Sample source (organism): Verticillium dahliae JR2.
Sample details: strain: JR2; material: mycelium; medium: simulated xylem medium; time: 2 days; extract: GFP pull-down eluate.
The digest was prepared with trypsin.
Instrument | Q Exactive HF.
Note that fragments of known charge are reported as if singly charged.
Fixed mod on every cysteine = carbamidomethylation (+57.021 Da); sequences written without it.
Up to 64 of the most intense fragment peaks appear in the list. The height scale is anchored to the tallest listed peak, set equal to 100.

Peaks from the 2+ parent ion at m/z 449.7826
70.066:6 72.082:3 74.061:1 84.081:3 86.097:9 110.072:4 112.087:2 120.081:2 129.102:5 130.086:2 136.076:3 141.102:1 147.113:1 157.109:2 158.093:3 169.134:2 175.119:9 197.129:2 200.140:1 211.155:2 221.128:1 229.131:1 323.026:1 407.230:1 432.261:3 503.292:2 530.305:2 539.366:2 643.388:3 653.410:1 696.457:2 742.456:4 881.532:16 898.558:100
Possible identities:
1) RVIGINAR (0.99)
PTMs: none | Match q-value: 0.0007 | Neutral mass: 897.551 Da
Annotation: 175.12 y1 | 530.31 y5 | 643.39 y6 | 742.46 y7 | 539.37 b5 | 653.41 b6 | 157.11 y1-H2O | 158.09 y1-NH3 | 229.13 y2-NH3 | 898.56 prec | 72.08 imm V | 86.10 imm L/I | 112.09 imm R-NH3